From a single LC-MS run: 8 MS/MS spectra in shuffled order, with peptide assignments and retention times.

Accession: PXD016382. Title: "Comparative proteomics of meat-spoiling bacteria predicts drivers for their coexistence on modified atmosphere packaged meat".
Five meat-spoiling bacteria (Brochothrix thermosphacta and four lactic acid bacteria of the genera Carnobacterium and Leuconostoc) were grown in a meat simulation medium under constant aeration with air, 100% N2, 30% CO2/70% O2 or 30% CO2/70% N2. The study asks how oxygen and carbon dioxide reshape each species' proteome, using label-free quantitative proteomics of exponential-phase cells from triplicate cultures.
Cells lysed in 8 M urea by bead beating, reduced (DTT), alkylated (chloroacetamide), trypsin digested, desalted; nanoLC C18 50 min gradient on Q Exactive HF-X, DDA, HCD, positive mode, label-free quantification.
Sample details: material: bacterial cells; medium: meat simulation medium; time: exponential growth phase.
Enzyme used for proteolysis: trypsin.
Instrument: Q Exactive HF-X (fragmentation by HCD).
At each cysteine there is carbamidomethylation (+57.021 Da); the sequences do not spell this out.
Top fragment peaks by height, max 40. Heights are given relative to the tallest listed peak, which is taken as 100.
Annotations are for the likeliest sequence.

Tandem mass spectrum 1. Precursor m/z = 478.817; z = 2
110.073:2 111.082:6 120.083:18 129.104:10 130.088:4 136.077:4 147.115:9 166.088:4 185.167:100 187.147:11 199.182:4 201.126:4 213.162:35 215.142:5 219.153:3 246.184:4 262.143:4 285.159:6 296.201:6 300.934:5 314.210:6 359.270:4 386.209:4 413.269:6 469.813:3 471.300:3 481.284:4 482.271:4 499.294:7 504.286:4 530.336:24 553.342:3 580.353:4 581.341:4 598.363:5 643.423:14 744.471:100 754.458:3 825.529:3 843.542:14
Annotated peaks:
mz,ion
147.115,y(1)
246.184,y(2)
359.270,y(3)
530.336,y(5)
643.423,y(6)
744.471,y(7)
843.542,y(8)
213.162,b(2)
314.210,b(3)
598.363,b(6)
129.104,y(1)-H2O
130.088,y(1)-NH3
825.529,y(8)-H2O
413.269,y(8)-H2O++
296.201,b(3)-H2O
580.353,b(6)-H2O
581.341,b(6)-NH3
185.167,a(2)
469.813,precursor-H2O++
187.147,internal TL-CO
201.126,internal VT
215.142,internal TL
285.159,internal LGN
386.209,internal TLGN
Ranking: {"IVTLGNLVK": 0.99}
Elution time: 51.1 minutes

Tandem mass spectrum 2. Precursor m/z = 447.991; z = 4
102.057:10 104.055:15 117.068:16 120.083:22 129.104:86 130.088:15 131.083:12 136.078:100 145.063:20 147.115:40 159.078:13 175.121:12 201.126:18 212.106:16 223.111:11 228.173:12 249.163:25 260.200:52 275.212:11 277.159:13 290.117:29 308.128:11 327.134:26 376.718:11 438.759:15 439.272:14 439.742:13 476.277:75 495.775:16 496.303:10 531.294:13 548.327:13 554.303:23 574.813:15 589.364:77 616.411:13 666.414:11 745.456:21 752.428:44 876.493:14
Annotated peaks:
mz,ion
147.115,y(1)
275.212,y(2)
616.411,y(5)
745.456,y(6)
876.493,y(7)
495.775,y(8)++
531.294,y(9)++
574.813,y(10)++
228.173,b(2)
439.272,b(4)
554.303,b(5)
129.104,y(1)-H2O
130.088,y(1)-NH3
327.134,internal PND
102.057,E immonium
104.055,M immonium
Ranking: {"KVPNDSSANMEDILKK": 0.99}
Elution time: 39.2 minutes

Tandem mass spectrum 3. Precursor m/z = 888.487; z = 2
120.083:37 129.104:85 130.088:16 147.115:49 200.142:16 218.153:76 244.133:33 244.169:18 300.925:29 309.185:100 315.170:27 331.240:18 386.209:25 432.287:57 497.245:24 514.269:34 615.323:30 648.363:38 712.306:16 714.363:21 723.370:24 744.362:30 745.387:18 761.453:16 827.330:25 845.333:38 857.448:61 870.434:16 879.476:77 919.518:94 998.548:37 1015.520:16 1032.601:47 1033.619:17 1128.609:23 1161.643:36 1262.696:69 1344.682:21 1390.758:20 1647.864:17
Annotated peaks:
mz,ion
147.115,y(1)
218.153,y(2)
331.240,y(3)
432.287,y(4)
648.363,y(6)
761.453,y(7)
919.518,y(9)
1032.601,y(10)
1161.643,y(11)
1262.696,y(12)
1390.758,y(13)
1647.864,y(16)
244.133,b(2)
315.170,b(3)
386.209,b(4)
514.269,b(5)
744.362,b(7)
857.448,b(8)
1015.520,b(10)
1128.609,b(11)
615.323,b(12)++
1344.682,b(13)
723.370,b(14)++
129.104,y(1)-H2O
130.088,y(1)-NH3
200.142,y(2)-H2O
497.245,b(5)-NH3
714.363,b(14)-H2O++
879.476,precursor-H2O++
Ranking: {"KDAAQTEIGTITDTIAK": 0.99}
Elution time: 48.2 minutes

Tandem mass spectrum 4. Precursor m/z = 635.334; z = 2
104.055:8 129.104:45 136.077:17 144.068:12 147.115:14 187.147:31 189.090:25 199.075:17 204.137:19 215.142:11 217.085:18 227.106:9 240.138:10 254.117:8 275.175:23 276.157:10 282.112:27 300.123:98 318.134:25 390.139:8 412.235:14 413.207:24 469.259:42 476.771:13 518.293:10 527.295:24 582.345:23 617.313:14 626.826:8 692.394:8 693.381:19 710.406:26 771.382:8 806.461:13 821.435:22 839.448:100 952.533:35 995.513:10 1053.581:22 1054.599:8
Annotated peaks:
mz,ion
147.115,y(1)
204.137,y(2)
275.175,y(3)
412.235,y(4)
469.259,y(5)
582.345,y(6)
710.406,y(7)
839.448,y(8)
952.533,y(9)
476.771,y(9)++
1053.581,y(10)
527.295,y(10)++
217.085,b(2)
318.134,b(3)
129.104,y(1)-H2O
693.381,y(7)-NH3
821.435,y(8)-H2O
518.293,y(10)-H2O++
199.075,b(2)-H2O
300.123,b(3)-H2O
413.207,b(4)-H2O
189.090,a(2)
626.826,precursor-NH3++
187.147,internal TI-CO
215.142,internal TI
Ranking: {"DTTIEQLGHAGK": 0.99}
Elution time: 35.3 minutes

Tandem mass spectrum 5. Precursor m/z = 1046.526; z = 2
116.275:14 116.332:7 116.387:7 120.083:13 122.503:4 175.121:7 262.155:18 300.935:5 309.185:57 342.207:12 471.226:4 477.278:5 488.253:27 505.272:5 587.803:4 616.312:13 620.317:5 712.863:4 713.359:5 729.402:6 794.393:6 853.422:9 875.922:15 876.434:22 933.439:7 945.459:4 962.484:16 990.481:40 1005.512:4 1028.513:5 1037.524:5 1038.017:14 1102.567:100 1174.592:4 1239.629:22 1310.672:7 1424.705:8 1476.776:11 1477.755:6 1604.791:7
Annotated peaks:
mz,ion
175.121,y(1)
262.155,y(2)
488.253,y(4)
616.312,y(5)
729.402,y(6)
1005.512,y(8)
1102.567,y(9)
1239.629,y(10)
620.317,y(10)++
1310.672,y(11)
1424.705,y(12)
712.863,y(12)++
794.393,y(13)++
875.922,y(14)++
933.439,y(15)++
342.207,b(3)
505.272,b(4)
853.422,b(7)
990.481,b(8)
1604.791,b(13)
471.226,y(4)-NH3
477.278,a(4)
962.484,a(8)
1037.524,precursor-H2O++
1038.017,precursor-NH3++
120.083,F immonium
713.359,y(12)++ isotope
Ranking: {"LLDYYNAHPEFIQPESR": 0.99}
Elution time: 48.9 minutes

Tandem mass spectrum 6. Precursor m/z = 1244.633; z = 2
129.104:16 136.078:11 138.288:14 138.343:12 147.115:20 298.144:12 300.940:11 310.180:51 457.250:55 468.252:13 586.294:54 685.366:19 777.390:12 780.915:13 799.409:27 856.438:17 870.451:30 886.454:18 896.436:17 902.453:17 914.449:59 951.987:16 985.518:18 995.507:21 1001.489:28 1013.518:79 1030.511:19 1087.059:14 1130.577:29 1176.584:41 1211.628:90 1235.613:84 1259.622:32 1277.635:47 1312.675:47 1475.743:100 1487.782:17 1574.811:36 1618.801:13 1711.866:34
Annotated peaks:
mz,ion
147.115,y(1)
310.180,y(2)
457.250,y(3)
586.294,y(4)
685.366,y(5)
799.409,y(6)
870.451,y(7)
1001.489,y(8)
1211.628,y(10)
1312.675,y(11)
1475.743,y(12)
1574.811,y(13)
1711.866,y(14)
856.438,y(14)++
1030.511,y(17)++
1087.059,y(18)++
1130.577,y(19)++
777.390,b(7)
914.449,b(8)
1013.518,b(9)
1176.584,b(10)
1277.635,b(11)
1487.782,b(13)
1618.801,b(14)
902.453,b(16)++
951.987,b(17)++
129.104,y(1)-H2O
298.144,b(3)-H2O
468.252,b(5)-H2O
896.436,b(8)-H2O
995.507,b(9)-H2O
1259.622,b(11)-H2O
886.454,a(8)
985.518,a(9)
136.078,Y immonium
Ranking: {"EVSLGYQHVYTPIMANVEFYK": 0.99}
Elution time: 56.3 minutes

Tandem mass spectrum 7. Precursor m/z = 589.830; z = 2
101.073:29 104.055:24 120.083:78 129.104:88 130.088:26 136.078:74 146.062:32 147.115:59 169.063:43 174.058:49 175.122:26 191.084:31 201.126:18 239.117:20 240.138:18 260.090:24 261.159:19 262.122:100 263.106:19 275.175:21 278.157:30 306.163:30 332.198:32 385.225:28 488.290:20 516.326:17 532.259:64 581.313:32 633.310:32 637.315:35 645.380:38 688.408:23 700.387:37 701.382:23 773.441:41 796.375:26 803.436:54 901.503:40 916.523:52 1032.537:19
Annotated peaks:
mz,ion
147.115,y(1)
278.157,y(2)
385.225,b(3)
645.380,b(5)
773.441,b(6)
901.503,b(7)
1032.537,b(8)
129.104,y(1)-H2O
130.088,y(1)-NH3
581.313,precursor-NH3++
101.073,Q immonium
104.055,M immonium
120.083,F immonium
Ranking: {"RLDFIQQMK": 0.99}
Probable co-eluting peptide: THNQGVFDAYTPEMR [z=3] - y(1) 175.122, b(2) 239.117, y(2) 306.163, y(4) 532.259, y(5) 633.310, b(6) 637.315, y(6) 796.375
Elution time: 44.0 minutes

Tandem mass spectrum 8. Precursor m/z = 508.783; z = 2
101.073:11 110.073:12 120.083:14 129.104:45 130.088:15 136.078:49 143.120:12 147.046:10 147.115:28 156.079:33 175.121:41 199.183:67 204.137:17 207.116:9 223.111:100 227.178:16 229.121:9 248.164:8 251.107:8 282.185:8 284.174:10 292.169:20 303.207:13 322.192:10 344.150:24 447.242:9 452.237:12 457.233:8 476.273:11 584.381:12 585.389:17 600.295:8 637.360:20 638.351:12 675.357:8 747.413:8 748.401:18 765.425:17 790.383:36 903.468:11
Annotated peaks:
mz,ion
156.079,y(1)
284.174,y(2)
447.242,y(3)
675.357,y(5)
790.383,y(6)
903.468,y(7)
452.237,y(7)++
227.178,b(2)
457.233,b(4)
199.183,a(2)
344.150,internal LDD
110.073,H immonium
136.078,Y immonium
Ranking: {"LLDDIYKH": 0.99}
Elution time: 40.3 minutes